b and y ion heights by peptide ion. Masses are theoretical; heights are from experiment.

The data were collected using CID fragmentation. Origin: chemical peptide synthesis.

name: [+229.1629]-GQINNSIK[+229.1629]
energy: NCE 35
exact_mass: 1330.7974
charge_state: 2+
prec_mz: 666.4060
peak_mz,Abund %,Annotation
287.192,15.6,b1
345.721,1.0,y4++
376.276,100.0,y1
402.742,7.3,y5++
415.250,60.4,b2
459.285,2.1,y6++
489.360,26.0,y2
523.314,3.1,y7++
528.334,34.4,b3
576.392,34.4,y3
642.377,44.8,b4
690.435,30.2,y4
756.420,44.8,b5
804.478,68.8,y5
843.452,40.6,b6
917.562,36.5,y6
956.536,43.8,b7
1045.620,8.3,y7
END

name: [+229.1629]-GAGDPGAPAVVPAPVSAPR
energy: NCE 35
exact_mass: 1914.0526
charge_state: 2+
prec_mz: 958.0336
peak_mz,Abund %,Annotation
358.229,2.0,b2
415.250,3.0,b3
529.309,3.0,y5
530.277,86.0,b4
626.362,3.0,y6
627.330,1.0,b5
684.351,4.0,b6
755.389,14.0,b7
794.452,21.0,y8
893.520,8.0,y9
923.478,2.0,b9
992.589,3.0,y10
1022.547,7.0,b10
1063.626,1.0,y11
1121.615,11.0,b11
1160.679,29.0,y12
1231.716,3.0,y13
1288.737,2.0,y14
1289.705,3.0,b13
1385.790,100.0,y15
1386.758,58.0,b14
1557.838,1.0,y17
END

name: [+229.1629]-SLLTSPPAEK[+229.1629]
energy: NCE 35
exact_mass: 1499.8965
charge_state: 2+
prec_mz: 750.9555
peak_mz,Abund %,Annotation
317.202,12.0,b1
376.276,16.0,y1
385.734,2.0,y5++
429.250,2.0,y6++
430.286,25.0,b2
505.318,7.0,y2
543.370,34.0,b3
576.355,7.0,y3
644.418,32.0,b4
673.408,23.0,y4
731.450,42.0,b5
770.461,100.0,y5
828.503,1.0,b6
857.493,36.0,y6
958.541,38.0,y7
996.593,2.0,b8
1071.625,15.0,y8
1125.635,8.0,b9
1184.709,5.0,y9
END

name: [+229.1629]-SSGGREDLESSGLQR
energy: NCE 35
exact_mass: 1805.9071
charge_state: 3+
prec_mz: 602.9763
peak_mz,Abund %,Annotation
175.119,2.0,y1
303.178,1.0,y2
317.202,2.0,b1
337.693,6.0,b5++
388.698,4.0,y7++
402.214,5.0,b6++
404.234,2.0,b2
416.262,1.0,y3
459.728,100.0,b7++
461.256,3.0,b3
473.283,5.0,y4
516.270,6.0,b8++
518.277,3.0,b4
560.315,5.0,y5
567.275,4.0,y10++
580.791,22.0,b9++
624.307,3.0,b10++
647.347,22.0,y6
667.823,4.0,b11++
696.334,15.0,b12++
702.347,2.0,y13++
745.863,5.0,y14++
752.876,15.0,b13++
776.390,10.0,y7
803.421,6.0,b6
816.905,17.0,b14++
889.474,39.0,y8
1004.501,3.0,y9
1133.543,2.0,y10
END

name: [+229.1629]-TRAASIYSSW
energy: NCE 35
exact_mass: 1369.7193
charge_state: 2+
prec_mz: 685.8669
peak_mz,Abund %,Annotation
205.097,6.7,y1
292.129,17.3,y2
331.218,2.7,b1
358.716,9.3,b5++
379.161,2.7,y3
415.258,13.3,b6++
487.319,4.0,b2
496.790,33.3,b7++
540.306,53.3,b8++
542.225,5.3,y4
558.356,4.0,b3
583.822,100.0,b9++
629.393,9.3,b4
655.309,9.3,y5
716.425,5.3,b5
742.341,2.7,y6
813.378,8.0,y7
829.509,24.0,b6
884.415,2.7,y8
992.573,30.7,b7
1040.516,2.7,y9
1079.605,18.7,b8
1166.637,13.3,b9
END

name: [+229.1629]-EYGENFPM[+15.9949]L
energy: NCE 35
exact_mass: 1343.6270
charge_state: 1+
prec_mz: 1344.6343
peak_mz,Abund %,Annotation
522.276,3.0,b2
579.298,3.0,b3
708.340,13.0,b4
822.383,31.0,b5
823.365,3.0,y7
969.452,100.0,b6
986.429,3.0,y8
1066.504,3.0,b7
1213.540,7.0,b8
END

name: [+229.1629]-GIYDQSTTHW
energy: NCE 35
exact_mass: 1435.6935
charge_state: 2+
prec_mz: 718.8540
peak_mz,Abund %,Annotation
342.156,29.4,y2
400.276,5.9,b2
443.204,11.8,y3
544.251,5.9,y4
563.339,11.8,b3
616.809,100.0,b9++
631.283,23.5,y5
678.366,94.1,b4
759.342,17.7,y6
806.425,11.8,b5
893.457,11.8,b6
994.504,29.4,b7
1037.432,5.9,y8
1095.552,64.7,b8
END

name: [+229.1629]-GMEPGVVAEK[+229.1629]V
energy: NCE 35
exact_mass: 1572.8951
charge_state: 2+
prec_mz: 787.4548
peak_mz,Abund %,Annotation
287.192,8.0,b1
418.232,17.0,b2
475.344,25.0,y2
514.321,3.0,y8++
547.275,78.0,b3
578.842,1.0,y9++
604.387,13.0,y3
644.328,4.0,b4
675.424,21.0,y4
701.349,12.0,b5
728.915,75.0,b10++
774.492,23.0,y5
800.417,18.0,b6
873.561,4.0,y6
899.486,14.0,b7
930.582,4.0,y7
970.523,12.0,b8
1027.635,100.0,y8
1099.566,19.0,b9
1156.677,8.0,y9
1287.718,3.0,y10
END

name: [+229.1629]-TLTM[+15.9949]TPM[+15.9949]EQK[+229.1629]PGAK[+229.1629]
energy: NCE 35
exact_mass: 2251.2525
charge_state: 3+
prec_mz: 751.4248
peak_mz,Abund %,Annotation
543.855,2.0,y6++
601.387,5.0,y4
730.421,100.0,y9++
826.444,4.0,b10++
END

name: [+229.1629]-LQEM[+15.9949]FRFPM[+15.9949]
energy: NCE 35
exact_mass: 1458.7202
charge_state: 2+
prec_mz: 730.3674
peak_mz,Abund %,Annotation
263.106,33.3,y2
343.254,55.6,b1
410.174,33.3,y3
471.313,33.3,b2
525.784,77.8,b6++
566.276,22.2,y4
599.318,100.0,b7++
600.355,88.9,b3
647.844,77.8,b8++
713.344,33.3,y5
747.391,11.1,b4
860.379,33.3,y6
894.459,11.1,b5
989.422,33.3,y7
1050.560,22.2,b6
1117.480,55.6,y8
1197.629,11.1,b7
END